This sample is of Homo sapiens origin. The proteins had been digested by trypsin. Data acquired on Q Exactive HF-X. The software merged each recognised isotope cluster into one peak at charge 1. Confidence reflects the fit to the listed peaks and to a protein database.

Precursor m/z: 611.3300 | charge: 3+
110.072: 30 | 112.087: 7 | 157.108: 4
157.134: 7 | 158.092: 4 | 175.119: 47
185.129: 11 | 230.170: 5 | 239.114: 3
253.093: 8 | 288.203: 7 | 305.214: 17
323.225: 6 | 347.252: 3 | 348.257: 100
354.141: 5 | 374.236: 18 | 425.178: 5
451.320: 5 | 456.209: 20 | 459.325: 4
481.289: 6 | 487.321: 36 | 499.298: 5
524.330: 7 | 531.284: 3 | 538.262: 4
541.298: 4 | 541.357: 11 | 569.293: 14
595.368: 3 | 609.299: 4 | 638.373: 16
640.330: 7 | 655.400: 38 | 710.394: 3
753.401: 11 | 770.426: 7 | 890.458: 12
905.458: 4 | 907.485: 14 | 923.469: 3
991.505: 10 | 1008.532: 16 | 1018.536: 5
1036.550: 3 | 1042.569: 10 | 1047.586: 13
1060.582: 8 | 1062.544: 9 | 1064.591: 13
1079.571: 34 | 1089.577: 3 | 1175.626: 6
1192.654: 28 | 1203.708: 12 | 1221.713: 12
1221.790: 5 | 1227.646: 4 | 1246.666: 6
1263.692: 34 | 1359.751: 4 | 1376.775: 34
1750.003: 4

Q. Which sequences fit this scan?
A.
- (tmtpro)-C(triox)LALATHDNPLRR (fairly confident)

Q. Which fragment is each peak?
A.
* 110.072 = Imm-H
* 112.087 = Imm-R-NH3
* 157.108 = y(1)-H2O
* 157.134 = int. LA-CO
* 158.092 = y(1)-NH3
* 175.119 = y(1)
* 185.129 = int. LA
* 239.114 = int. TH
* 253.093 = int. HD
* 305.214 = cleaved tag
* 354.141 = int. THD
* 425.178 = int. ATHD
* 456.209 = b(1)
* 481.289 = int. NPLR
* 524.330 = y(4)-NH3
* 531.284 = y(9)-H2O 2+
* 541.298 = a(2)
* 541.357 = y(4)
* 569.293 = b(2)
* 638.373 = y(5)-NH3
* 640.330 = b(3)
* 655.400 = y(5)
* 770.426 = y(6)
* 890.458 = y(7)-NH3
* 907.485 = y(7)
* 991.505 = y(8)-NH3
* 1008.532 = y(8)
* 1079.571 = y(9)
* 1175.626 = y(10)-NH3
* 1192.654 = y(10)
* 1246.666 = y(11)-NH3
* 1263.692 = y(11)
* 1359.751 = y(12)-NH3
* 1376.775 = y(12)

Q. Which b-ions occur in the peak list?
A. b1, b2 and b3.

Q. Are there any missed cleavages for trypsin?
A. Total missed: 1 (after R12).

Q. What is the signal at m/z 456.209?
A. The peak at m/z 456.209 is b(1): the first residue (C), charge 1+.

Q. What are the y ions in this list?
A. y1, y4, y5, y6, y7, y8, y9, y10, y11 and y12.